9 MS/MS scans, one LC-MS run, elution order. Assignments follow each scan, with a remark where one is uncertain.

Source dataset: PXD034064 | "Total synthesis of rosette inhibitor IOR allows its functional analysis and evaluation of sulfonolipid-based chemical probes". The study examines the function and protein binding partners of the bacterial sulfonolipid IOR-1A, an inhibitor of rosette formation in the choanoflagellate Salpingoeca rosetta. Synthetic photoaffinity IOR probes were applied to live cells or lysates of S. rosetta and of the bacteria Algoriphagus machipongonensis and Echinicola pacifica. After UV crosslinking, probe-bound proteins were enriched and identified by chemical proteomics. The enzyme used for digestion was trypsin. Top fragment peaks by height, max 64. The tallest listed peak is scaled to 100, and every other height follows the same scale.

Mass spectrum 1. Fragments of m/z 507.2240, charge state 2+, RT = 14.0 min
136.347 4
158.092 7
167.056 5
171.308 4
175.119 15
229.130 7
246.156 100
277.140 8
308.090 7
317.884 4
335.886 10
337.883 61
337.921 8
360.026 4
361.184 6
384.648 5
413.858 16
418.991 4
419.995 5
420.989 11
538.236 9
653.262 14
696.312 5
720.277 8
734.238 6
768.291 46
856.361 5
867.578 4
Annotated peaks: y1 = 175.119 | y2 = 246.156 | y3 = 361.184 | y6 = 720.277 | b4 = 538.236 | b5 = 653.262 | b6 = 768.291 | b6^2 = 384.648 | y1-17 = 158.092 | y2-17 = 229.130 | b2-17 = 277.140
First choice: HREDDDAR
Confidence in the match: very likely
Mass error: +1.2 ppm; Explained intensity: 58%; Observed mass: 1012.433 Da

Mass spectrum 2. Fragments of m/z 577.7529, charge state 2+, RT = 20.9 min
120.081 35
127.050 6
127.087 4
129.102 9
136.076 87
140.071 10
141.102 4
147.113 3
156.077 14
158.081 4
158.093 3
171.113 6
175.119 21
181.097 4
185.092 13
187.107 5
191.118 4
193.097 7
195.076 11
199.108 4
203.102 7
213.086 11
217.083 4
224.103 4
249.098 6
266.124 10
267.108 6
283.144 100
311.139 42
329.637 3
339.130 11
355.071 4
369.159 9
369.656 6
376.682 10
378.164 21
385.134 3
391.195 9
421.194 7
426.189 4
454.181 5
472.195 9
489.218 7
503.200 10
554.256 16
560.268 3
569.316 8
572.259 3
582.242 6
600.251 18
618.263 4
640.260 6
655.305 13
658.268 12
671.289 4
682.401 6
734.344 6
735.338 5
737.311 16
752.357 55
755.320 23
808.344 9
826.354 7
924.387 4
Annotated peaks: y1 = 175.119 | y3 = 391.195 | y4 = 554.256 | y5 = 655.305 | y6 = 752.357 | y6^2 = 376.682 | y1-17 = 158.093 | y6-18 = 734.344 | y6-17 = 735.338 | b2-18 = 213.086 | b4-18 = 385.134 | a2 = 203.102 | imm(Y) = 136.076
First choice: ETGDPTYSER
Confidence in the match: very likely
Mass error: +2.2 ppm; Explained intensity: 31%; Observed mass: 1153.491 Da

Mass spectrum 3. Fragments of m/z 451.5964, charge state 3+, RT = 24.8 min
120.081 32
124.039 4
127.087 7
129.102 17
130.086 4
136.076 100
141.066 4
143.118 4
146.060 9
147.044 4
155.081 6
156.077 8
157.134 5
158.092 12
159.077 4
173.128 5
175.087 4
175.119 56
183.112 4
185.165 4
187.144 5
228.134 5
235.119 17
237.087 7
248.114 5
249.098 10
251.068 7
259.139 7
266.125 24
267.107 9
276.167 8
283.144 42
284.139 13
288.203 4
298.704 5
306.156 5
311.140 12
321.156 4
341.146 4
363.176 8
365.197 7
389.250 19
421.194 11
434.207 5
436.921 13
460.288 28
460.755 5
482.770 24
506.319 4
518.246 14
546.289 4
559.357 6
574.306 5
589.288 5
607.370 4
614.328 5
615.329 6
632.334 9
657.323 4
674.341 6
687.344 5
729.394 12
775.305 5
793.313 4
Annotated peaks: y1 = 175.119 | y2 = 276.167 | y3 = 389.250 | y6 = 632.334 | y7 = 729.394 | y7^2 = 365.197 | b9^2 = 482.770 | y1-17 = 158.092 | y2-17 = 259.139 | y6-18 = 614.328 | b4-17 = 506.319 | b5-17 = 607.370 | internal PGAD = 341.146
First choice: RRPLTPGADITR
Confidence in the match: likely
Observed mass: 1351.767 Da

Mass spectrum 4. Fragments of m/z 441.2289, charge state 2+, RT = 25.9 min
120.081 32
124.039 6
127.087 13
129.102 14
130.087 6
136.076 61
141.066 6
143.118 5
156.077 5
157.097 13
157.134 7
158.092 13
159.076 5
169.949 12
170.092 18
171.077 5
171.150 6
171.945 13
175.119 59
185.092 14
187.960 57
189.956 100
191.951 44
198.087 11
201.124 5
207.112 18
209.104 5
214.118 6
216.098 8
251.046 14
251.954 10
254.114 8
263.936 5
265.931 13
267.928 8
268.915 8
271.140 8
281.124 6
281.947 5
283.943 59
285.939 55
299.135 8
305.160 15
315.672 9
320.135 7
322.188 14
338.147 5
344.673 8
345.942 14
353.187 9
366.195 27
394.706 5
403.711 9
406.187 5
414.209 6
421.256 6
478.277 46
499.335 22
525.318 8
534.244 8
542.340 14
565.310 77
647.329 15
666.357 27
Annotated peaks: y1 = 175.119 | y2 = 322.188 | y3 = 421.256 | y4 = 478.277 | y5 = 565.310 | y6 = 666.357 | b3 = 216.098 | y1-17 = 158.092 | y2-17 = 305.160 | y8-18^2 = 403.711 | b3-18 = 198.087 | b4-18 = 299.135 | imm(F) = 120.081
First choice: GGTTSGVFR
Confidence in the match: very likely
Mass error: +3.4 ppm; Explained intensity: 29%; Observed mass: 880.443 Da

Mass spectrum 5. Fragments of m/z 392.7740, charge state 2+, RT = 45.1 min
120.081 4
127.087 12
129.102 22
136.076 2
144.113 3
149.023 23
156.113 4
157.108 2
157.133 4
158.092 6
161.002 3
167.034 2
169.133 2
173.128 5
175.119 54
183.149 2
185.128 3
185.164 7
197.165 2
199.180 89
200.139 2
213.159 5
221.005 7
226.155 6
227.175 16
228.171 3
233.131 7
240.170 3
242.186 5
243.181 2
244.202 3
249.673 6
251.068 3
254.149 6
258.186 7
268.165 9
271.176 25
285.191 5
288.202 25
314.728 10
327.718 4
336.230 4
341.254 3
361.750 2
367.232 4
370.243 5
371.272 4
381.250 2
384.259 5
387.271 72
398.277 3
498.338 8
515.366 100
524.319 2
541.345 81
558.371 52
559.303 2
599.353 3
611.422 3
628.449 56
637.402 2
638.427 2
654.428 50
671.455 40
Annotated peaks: no ion series assigned
First choice: no confident match
Observed mass: 783.533 Da

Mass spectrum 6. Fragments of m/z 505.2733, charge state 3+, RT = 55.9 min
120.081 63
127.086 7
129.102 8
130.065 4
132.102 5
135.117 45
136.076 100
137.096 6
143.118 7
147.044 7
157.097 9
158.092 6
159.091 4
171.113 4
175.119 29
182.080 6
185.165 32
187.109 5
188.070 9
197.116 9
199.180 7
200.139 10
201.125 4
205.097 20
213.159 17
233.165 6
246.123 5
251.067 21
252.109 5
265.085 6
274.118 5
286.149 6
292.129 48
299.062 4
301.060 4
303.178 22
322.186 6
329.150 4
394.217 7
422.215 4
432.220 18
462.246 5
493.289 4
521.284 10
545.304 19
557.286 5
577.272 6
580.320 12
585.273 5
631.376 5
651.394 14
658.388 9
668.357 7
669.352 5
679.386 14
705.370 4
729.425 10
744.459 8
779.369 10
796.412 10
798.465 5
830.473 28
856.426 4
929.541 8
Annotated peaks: y1 = 175.119 | y2 = 303.178 | y3 = 432.220 | y4 = 545.304 | y5 = 658.388 | y6 = 729.425 | y7 = 830.473 | y8 = 929.541 | y10^3 = 394.217 | b5 = 585.273 | b8 = 856.426 | y1-17 = 158.092 | y2-17 = 286.149 | a5 = 557.286 | internal GLNH = 422.215 | imm(Y) = 136.076
First choice: YGLNHVTALIEQR
Confidence in the match: near certain
Mass error: -4.5 ppm; Explained intensity: 35%; Observed mass: 1512.798 Da

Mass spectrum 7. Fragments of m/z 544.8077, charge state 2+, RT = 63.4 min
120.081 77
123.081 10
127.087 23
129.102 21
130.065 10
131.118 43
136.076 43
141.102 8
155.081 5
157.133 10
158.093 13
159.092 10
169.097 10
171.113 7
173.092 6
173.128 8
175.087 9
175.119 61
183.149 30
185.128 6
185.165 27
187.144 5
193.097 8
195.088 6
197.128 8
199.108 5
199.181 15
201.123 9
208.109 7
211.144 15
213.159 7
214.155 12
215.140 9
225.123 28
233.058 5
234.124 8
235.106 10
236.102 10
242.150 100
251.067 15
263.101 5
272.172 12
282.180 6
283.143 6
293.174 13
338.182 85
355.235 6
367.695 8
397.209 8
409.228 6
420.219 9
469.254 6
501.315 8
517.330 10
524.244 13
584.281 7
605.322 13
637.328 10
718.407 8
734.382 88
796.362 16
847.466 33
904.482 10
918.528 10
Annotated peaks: y1 = 175.119 | y2 = 338.182 | y4 = 524.244 | y5 = 637.328 | y6 = 734.382 | y6^2 = 367.695 | y7 = 847.466 | b2 = 242.150 | b3 = 355.235 | y1-17 = 158.093 | b2-17 = 225.123 | a2 = 214.155 | internal IA-28 = 157.133 | internal LP-28 = 183.149 | internal IA = 185.128 | internal LP = 211.144 | internal PIA = 282.180 | internal PIAD = 397.209 | imm(Y) = 136.076
First choice: LQLPIADYR
Confidence in the match: very likely
Mass error: -1.6 ppm; Explained intensity: 51%; Observed mass: 1087.601 Da

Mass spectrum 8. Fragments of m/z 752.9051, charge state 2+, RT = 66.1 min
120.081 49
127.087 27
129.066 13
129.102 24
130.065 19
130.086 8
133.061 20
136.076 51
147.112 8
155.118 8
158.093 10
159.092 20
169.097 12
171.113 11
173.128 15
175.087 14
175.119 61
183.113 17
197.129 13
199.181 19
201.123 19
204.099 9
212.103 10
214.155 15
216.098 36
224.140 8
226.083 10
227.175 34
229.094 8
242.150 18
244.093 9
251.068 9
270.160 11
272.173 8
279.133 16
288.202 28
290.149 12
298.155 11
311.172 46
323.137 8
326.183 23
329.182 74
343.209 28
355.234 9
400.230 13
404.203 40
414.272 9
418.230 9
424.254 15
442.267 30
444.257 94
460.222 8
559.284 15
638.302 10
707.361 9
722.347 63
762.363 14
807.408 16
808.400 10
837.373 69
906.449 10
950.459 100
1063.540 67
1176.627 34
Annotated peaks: y1 = 175.119 | y3 = 343.209 | y4 = 444.257 | y5 = 559.284 | y6 = 722.347 | y7 = 837.373 | y8 = 950.459 | y9 = 1063.540 | y10 = 1176.627 | b2 = 201.123 | b3 = 329.182 | b4 = 442.267 | y1-17 = 158.093 | y3-17 = 326.183 | b2-18 = 183.113 | b3-18 = 311.172 | b4-18 = 424.254 | a2 = 173.128 | a4 = 414.272 | internal PA = 169.097 | internal LL-28 = 199.181 | internal QL-28 = 214.155 | internal SQ = 216.098 | internal LL = 227.175 | internal QL = 242.150 | internal QLL = 355.234 | imm(Y) = 136.076
First choice: LSQLLLDYDTPAR
Confidence in the match: near certain
Mass error: +1.6 ppm; Explained intensity: 65%; Observed mass: 1503.796 Da

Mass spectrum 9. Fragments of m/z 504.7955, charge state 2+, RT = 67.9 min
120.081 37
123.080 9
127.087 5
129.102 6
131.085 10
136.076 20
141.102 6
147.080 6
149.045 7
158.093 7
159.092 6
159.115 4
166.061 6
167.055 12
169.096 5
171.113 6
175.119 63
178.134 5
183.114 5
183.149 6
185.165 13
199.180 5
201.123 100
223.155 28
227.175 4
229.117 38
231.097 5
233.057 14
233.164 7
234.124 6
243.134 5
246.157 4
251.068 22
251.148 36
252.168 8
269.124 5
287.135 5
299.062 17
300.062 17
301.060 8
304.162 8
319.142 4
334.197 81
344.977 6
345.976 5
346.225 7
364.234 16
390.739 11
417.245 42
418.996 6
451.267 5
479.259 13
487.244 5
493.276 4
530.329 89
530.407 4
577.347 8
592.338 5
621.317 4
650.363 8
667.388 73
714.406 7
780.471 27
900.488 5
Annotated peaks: y1 = 175.119 | y2 = 304.162 | y3 = 417.245 | y4 = 530.329 | y5 = 667.388 | y5^2 = 334.197 | y6 = 780.471 | y6^2 = 390.739 | b2 = 229.117 | b4 = 479.259 | b5 = 592.338 | y1-17 = 158.093 | y2-17 = 287.135 | y5-17 = 650.363 | a2 = 201.123 | a4 = 451.267 | internal LL-28 = 199.180 | internal LH-28 = 223.155 | internal LL = 227.175 | internal LE = 243.134 | internal LH = 251.148 | internal LLH = 364.234 | internal HILE = 493.276
First choice: DLLHILER
Confidence in the match: very likely
Mass error: +0.1 ppm; Explained intensity: 66%; Observed mass: 1007.576 Da